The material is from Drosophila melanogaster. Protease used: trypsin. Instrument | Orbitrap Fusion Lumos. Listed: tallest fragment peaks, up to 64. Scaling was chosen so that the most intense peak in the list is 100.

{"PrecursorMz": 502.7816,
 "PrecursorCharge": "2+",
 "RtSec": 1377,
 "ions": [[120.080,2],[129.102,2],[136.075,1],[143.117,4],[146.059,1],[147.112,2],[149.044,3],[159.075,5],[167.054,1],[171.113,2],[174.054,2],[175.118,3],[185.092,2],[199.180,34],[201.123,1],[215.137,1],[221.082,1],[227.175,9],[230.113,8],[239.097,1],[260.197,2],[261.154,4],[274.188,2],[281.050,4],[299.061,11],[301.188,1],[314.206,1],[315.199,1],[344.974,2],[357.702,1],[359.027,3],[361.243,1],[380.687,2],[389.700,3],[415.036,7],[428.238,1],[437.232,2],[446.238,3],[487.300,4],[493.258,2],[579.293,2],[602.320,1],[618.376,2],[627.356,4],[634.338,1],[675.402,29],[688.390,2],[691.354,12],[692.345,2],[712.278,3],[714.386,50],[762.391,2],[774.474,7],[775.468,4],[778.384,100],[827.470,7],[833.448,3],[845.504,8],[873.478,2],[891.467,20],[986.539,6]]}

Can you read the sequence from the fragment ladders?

The precursor's neutral mass is 1003.549 Da, given m/z 502.7816 and charge 2+.

For the y series, read from the C-terminus and start from water plus a proton (19.018):
y1 175.118: +156.100 = R
y2 274.188: +99.070 = V
y4 487.300: +213.112 = a gap that fits G + R, or N + V (order open)
y5 634.338: +147.038 = M(+15.99)
y6 691.354: +57.016 = G
y7 778.384: +87.030 = S
y8 891.467: +113.083 = L/I
Subtract the last y ion from the whole peptide (MH+): 113.09 = L/I

b-ion series, N-terminus onward, starting at 1.007 (a proton):
b2 227.175: +226.168 = perhaps L/I + L/I
b3 314.206: +87.031 = S

These steps get as far as LLSGM[Oxidation][213.112 Da]VR, leaving the gaps open. Mass does not tell L from I, so L stands for either.

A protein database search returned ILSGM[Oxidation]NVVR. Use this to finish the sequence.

213.112 Da is NV, whose residues add up to 213.111.
The peptide's calculated mass is 1003.548 Da.

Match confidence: 0.99
Labelled peaks:
175.118,y1
274.188,y2
487.300,y4
634.338,y5
691.354,y6
778.384,y7
389.700,y7++
891.467,y8
446.238,y8++
227.175,b2
314.206,b3
627.356,y6-CH4SO
714.386,y7-CH4SO
380.687,y7-H2O++
827.470,y8-CH4SO
873.478,y8-H2O
437.232,y8-H2O++
199.180,a2
201.123,internal-LS